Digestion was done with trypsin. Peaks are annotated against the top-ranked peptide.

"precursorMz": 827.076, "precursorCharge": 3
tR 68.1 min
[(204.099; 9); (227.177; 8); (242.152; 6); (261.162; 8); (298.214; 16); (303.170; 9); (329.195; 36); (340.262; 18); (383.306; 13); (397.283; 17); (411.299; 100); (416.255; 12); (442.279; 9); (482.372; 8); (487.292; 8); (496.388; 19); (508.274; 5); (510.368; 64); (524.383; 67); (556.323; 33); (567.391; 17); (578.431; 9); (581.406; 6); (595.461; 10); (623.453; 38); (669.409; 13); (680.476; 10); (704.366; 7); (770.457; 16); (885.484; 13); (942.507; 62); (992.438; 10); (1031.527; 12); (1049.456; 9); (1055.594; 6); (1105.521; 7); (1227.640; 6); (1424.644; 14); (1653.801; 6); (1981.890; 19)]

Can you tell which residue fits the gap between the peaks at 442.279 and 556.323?
The peaks are 114.044 apart, matching asparagine (N) with residue mass 114.043.

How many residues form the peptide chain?
The peptide has 25 residues.

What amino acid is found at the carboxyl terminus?
Arginine (R)

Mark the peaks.
b3 (242.15), y3 (329.20), y4 (442.28), y5 (556.32), y6 (669.41), b7 (704.37), y7 (770.46), y8 (885.48), y9 (942.51), y10 (1055.59), b12 (1105.52), y12 (1227.64), b15 (1424.64)

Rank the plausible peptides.
AGLYGEIGATGDFGDIGDTINLPGR
Estimated confidence: 99%

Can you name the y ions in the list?
y3, y4, y5, y6, y7, y8, y9, y10 and y12.